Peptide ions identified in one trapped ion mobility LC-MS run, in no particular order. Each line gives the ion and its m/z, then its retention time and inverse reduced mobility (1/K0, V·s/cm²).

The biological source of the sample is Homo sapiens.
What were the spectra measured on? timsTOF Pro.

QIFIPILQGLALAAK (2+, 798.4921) RT 105.7 min; 1/K0 = 1.067
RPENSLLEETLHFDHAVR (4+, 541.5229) RT 57.1 min; 1/K0 = 0.832
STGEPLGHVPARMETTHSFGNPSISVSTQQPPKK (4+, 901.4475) RT 52.3 min; 1/K0 = 1.107
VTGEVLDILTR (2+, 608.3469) RT 69.6 min; 1/K0 = 0.917
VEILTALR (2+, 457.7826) RT 55.8 min; 1/K0 = 0.832
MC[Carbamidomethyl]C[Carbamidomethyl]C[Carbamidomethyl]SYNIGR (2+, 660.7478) RT 31.6 min; 1/K0 = 0.931
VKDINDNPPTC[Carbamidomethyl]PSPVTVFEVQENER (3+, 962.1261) RT 62.1 min; 1/K0 = 1.032
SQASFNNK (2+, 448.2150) RT 33.5 min; 1/K0 = 0.805
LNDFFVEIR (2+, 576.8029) RT 70.9 min; 1/K0 = 0.897
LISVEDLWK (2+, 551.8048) RT 77.4 min; 1/K0 = 0.862
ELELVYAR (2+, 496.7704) RT 49.8 min; 1/K0 = 0.853
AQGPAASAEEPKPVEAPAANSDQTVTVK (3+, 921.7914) RT 41.3 min; 1/K0 = 1.020
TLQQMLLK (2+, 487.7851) RT 51.6 min; 1/K0 = 0.857
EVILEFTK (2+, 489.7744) RT 54.7 min; 1/K0 = 0.842
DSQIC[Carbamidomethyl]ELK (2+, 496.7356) RT 30.2 min; 1/K0 = 0.840
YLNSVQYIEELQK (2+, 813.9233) RT 67.1 min; 1/K0 = 1.063
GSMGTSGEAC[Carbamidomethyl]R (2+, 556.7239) RT 10.0 min; 1/K0 = 0.850
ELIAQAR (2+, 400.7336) RT 23.7 min; 1/K0 = 0.773
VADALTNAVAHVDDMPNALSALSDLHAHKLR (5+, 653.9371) RT 81.3 min; 1/K0 = 0.931
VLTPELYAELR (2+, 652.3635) RT 66.3 min; 1/K0 = 0.986
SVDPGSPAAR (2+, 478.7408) RT 18.5 min; 1/K0 = 0.773
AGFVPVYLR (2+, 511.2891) RT 61.0 min; 1/K0 = 0.864
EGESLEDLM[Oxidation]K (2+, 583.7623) RT 37.7 min; 1/K0 = 0.895
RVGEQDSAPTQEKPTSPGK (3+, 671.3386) RT 18.8 min; 1/K0 = 0.897
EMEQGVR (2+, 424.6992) RT 11.4 min; 1/K0 = 0.762
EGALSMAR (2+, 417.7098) RT 26.0 min; 1/K0 = 0.764
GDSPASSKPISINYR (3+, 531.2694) RT 35.9 min; 1/K0 = 0.790
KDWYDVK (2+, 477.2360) RT 31.4 min; 1/K0 = 0.828
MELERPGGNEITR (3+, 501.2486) RT 34.7 min; 1/K0 = 0.820
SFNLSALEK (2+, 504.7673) RT 54.4 min; 1/K0 = 0.839
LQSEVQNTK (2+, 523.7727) RT 13.6 min; 1/K0 = 0.837
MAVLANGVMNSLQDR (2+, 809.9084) RT 65.0 min; 1/K0 = 1.050
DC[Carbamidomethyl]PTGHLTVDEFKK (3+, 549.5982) RT 38.0 min; 1/K0 = 0.830
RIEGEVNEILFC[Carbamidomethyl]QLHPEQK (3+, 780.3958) RT 62.5 min; 1/K0 = 1.020
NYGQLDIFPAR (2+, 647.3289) RT 63.9 min; 1/K0 = 0.941
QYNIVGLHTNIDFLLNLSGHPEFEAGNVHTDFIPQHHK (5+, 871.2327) RT 85.6 min; 1/K0 = 1.027
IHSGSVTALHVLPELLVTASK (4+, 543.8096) RT 73.0 min; 1/K0 = 0.840
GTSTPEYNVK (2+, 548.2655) RT 23.6 min; 1/K0 = 0.855
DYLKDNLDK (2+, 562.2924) RT 32.7 min; 1/K0 = 0.884
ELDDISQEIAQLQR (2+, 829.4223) RT 74.9 min; 1/K0 = 1.062
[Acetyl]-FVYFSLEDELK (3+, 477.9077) RT 39.0 min; 1/K0 = 0.797
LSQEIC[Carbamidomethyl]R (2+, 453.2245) RT 20.9 min; 1/K0 = 0.802
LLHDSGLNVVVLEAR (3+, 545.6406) RT 61.7 min; 1/K0 = 0.803
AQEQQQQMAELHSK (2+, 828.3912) RT 21.2 min; 1/K0 = 1.036
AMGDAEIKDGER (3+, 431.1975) RT 22.5 min; 1/K0 = 0.777
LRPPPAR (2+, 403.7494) RT 10.9 min; 1/K0 = 0.775
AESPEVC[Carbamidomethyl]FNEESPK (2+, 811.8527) RT 41.7 min; 1/K0 = 1.043
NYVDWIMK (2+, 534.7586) RT 66.5 min; 1/K0 = 0.868
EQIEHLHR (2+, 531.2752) RT 11.3 min; 1/K0 = 0.845
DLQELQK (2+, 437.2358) RT 27.9 min; 1/K0 = 0.775
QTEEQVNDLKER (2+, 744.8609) RT 21.9 min; 1/K0 = 1.032
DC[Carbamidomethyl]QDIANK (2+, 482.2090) RT 12.7 min; 1/K0 = 0.811
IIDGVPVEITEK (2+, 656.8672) RT 58.7 min; 1/K0 = 0.948
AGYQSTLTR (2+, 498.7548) RT 24.3 min; 1/K0 = 0.835
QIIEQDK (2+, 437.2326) RT 15.9 min; 1/K0 = 0.795
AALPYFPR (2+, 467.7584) RT 54.7 min; 1/K0 = 0.797
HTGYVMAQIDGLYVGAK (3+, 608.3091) RT 63.1 min; 1/K0 = 0.940
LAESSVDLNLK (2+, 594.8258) RT 48.2 min; 1/K0 = 0.914
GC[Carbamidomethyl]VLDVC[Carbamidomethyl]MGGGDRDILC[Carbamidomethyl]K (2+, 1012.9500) RT 59.7 min; 1/K0 = 1.248
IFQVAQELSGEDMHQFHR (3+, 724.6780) RT 58.4 min; 1/K0 = 0.924
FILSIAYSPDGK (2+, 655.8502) RT 71.0 min; 1/K0 = 0.941
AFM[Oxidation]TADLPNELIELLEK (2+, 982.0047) RT 106.0 min; 1/K0 = 1.160
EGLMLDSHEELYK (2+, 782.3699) RT 51.2 min; 1/K0 = 1.056
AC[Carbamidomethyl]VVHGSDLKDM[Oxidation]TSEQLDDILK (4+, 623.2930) RT 58.1 min; 1/K0 = 0.897
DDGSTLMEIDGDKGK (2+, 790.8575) RT 41.5 min; 1/K0 = 1.053
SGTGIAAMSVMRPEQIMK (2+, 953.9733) RT 61.8 min; 1/K0 = 1.240
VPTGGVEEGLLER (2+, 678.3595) RT 50.7 min; 1/K0 = 0.977
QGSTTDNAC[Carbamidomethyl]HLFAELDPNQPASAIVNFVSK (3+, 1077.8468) RT 93.8 min; 1/K0 = 1.069
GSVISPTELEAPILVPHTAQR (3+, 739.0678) RT 73.3 min; 1/K0 = 1.011